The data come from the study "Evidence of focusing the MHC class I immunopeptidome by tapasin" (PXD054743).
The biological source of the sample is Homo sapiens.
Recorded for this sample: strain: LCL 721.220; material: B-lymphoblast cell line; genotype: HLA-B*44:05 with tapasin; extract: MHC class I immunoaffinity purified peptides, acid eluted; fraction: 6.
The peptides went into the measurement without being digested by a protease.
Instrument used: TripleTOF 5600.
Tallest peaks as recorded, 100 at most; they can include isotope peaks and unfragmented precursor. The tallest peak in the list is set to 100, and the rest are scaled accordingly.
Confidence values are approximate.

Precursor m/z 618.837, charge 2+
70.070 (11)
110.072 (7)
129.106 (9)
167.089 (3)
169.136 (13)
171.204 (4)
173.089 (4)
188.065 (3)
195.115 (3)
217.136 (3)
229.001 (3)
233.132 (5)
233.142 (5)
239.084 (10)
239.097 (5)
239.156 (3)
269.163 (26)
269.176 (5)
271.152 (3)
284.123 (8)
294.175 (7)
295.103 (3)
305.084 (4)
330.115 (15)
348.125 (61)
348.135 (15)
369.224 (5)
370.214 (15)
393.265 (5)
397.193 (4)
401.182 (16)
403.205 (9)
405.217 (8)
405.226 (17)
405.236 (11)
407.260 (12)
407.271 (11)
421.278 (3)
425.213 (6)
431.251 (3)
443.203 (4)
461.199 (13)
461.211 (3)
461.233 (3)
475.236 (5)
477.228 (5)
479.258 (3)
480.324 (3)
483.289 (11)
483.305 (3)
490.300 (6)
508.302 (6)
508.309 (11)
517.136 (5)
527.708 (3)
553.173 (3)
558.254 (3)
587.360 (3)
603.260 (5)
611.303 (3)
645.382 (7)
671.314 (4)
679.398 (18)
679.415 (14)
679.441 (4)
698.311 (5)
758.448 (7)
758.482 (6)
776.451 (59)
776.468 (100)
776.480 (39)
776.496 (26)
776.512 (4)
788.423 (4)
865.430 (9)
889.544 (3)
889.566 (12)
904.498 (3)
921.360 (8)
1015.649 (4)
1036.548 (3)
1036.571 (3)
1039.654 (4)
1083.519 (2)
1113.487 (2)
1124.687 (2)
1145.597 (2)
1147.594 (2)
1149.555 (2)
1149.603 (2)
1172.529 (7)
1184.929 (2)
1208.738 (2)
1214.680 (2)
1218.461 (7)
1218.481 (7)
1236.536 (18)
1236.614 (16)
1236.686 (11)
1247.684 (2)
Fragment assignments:
269.163,y2 +HL
370.214,y3 +T
483.289,y4 +L
679.415,y6 +PV
776.468,y7 +P
889.544,y8 +L
1036.571,y9 +M(+15.99)
348.125,b3 +AEM(+15.99)
461.211,b4 +L
558.254,b5 +P
758.448,y7-H2O
284.123,b3-CH4SO
330.115,b3-H2O
443.203,b4-H2O
173.089,a2
110.072,imm. H
Top candidate: AEM(+15.99)LPPVLTHL [confident, 99%]
PTMs: oxidation on M3
Calculated mass: 1235.6584 Da
Intensity explained: 32%
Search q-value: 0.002
Species: Homo sapiens
Order taken from the database: A1-E2, P6-V7, H10-L11